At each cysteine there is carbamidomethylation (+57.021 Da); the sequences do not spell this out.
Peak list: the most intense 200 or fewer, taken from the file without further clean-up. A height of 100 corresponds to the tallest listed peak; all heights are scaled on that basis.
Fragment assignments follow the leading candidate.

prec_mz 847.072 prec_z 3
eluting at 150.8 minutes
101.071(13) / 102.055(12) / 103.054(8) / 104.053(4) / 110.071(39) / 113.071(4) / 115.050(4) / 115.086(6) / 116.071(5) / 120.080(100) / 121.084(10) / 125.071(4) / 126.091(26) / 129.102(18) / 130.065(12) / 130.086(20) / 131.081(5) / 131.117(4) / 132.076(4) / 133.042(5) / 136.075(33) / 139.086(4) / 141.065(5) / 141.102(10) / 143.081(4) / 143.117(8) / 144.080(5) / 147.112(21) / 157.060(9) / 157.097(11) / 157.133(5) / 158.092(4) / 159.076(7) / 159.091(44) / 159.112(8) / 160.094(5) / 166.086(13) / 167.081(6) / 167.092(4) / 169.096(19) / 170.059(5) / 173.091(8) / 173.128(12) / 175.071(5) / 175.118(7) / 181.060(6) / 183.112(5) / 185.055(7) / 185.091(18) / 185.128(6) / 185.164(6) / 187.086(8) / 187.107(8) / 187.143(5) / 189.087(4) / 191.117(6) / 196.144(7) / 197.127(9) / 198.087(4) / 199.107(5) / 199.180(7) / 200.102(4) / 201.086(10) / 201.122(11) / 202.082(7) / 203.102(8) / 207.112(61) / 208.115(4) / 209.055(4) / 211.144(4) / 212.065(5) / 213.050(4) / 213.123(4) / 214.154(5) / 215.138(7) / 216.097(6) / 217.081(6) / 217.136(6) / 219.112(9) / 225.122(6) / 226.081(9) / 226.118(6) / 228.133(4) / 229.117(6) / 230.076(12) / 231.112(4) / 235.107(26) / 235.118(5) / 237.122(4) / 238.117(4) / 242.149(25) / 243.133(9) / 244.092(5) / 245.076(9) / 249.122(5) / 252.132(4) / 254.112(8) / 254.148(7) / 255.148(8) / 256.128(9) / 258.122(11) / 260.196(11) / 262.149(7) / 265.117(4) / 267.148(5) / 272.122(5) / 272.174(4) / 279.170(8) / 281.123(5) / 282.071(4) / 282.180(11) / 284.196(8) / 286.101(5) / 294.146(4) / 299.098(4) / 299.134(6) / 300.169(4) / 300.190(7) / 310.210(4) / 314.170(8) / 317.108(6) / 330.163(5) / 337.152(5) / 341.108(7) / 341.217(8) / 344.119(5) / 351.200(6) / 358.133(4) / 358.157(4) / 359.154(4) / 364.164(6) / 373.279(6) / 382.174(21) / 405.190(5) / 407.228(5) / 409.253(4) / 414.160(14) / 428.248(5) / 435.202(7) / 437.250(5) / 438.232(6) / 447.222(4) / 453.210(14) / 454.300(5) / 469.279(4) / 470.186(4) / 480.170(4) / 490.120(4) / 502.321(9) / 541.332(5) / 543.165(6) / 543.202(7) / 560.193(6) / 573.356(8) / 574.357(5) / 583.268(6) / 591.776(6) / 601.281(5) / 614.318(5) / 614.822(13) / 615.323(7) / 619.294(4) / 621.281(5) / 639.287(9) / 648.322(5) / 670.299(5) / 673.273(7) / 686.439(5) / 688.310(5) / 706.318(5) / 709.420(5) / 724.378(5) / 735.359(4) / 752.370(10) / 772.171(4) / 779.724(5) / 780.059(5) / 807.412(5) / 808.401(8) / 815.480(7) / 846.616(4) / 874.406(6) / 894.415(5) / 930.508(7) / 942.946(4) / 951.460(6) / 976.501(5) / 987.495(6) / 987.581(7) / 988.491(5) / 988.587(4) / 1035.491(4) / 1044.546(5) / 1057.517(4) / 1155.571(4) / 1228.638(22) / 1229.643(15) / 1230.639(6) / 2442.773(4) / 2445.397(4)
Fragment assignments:
y1 +K 147.112
y2 +I 260.196
y3 +L 373.279
y3 2+ 187.143
y4 +E 502.321
y5 +A 573.356
y6 +I 686.439
y7 +E 815.480
y8 +D 930.508
y9 +N 1044.546
y11 +PS 1228.638
y11 2+ 614.822
y16 2+ 894.415
b2 +SF 235.107
b3 +F 382.174
b4 +A 453.210
b5 +W 639.287
b6 +L 752.370
y1-H2O 129.102
y1-NH3 130.086
y18-NH3 2+ 1035.491
b3-H2O 364.164
b4-H2O 435.202
b5-H2O 621.281
a2 207.112
a6 724.378
int(PSN-H2O) 281.123
int(SDN-H2O) 299.098
int(PSN) 299.134
int(EIA) 314.170
int(SDN) 317.108
int(DNQ) 358.133
int(DEI) 358.157
int(FAW) 405.190
int(DPSN) 414.160
int(PSNDE) 543.202
immonium Q 101.071
immonium E 102.055
immonium F 120.080
immonium W 159.091
immonium F iso1 121.084
immonium W iso1 160.094
a2 iso1 208.115
y5 iso1 574.357
y11 2+ iso1 615.323
y11 iso1 1229.643
y11 iso2 1230.639
Assignment: SFFAWLSDNQDPSNDEIAELIK
Probability correct: 99%
PTMs: none | Share of listed intensity explained: 37% | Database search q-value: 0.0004 | Protein match: BMA-SPR-2 (Bma-spr-2, A0A0H5SBS3) | Residues: 186-207 | Species: Brugia malayi | Neutral mass: 2538.194 Da | Order taken from the database: S1-F2, S7-D11, P12-S13

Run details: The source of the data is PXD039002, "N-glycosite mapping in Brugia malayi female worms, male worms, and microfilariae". Taxonomy: Brugia malayi. Recorded for this sample: material: microfilariae; time: microfilariae; treatment: PNGase F deglycosylation in 18O water; extract: total tryptic peptides (no enrichment). Digestion was done with trypsin. MS2 spectra: HCD, acquired on Q Exactive.